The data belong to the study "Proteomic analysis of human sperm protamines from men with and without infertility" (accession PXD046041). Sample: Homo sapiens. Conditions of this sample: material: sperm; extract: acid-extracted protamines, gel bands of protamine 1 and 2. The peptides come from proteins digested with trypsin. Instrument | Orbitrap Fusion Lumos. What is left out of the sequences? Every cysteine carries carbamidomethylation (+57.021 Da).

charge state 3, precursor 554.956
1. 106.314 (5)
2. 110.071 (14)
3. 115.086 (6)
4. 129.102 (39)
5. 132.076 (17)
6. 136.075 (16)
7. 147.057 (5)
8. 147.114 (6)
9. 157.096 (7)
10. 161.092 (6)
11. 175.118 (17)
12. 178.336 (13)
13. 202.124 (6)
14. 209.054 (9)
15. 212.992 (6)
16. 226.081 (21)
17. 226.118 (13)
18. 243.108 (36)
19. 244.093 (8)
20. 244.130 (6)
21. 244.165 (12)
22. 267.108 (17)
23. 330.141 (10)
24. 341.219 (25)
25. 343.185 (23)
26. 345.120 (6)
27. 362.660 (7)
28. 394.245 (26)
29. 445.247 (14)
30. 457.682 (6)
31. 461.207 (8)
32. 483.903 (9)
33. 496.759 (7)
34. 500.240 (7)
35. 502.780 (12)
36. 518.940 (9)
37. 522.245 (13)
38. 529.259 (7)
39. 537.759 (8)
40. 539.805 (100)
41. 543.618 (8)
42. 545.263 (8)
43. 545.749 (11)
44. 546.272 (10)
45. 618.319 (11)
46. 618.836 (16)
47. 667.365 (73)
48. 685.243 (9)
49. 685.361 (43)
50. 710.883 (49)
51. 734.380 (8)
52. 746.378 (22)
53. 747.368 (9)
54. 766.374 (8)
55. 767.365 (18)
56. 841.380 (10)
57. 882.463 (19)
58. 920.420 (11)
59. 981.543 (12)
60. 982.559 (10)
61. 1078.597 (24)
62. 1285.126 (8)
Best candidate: NQSPSAPPAKPPSTQR (confidence 90%)
Backbone bonds with an ion: 7 of 15
Species: Homo sapiens
Observed mass: 1661.846 Da
Residues whose order the peaks leave open: N1-Q2, S5-A6, P8-K10, P11-Q15
Labelled peaks: 175.118 (y1), 226.081 (b2-NH3), 243.108 (b2), 330.141 (b3), 343.185 (y6^2), 394.245 (int. PPAK), 445.247 (y13^3), 539.805 (y10^2), 618.836 (y12^2), 667.365 (y13^2), 685.361 (y6), 710.883 (y14^2), 981.543 (y9), 1078.597 (y10)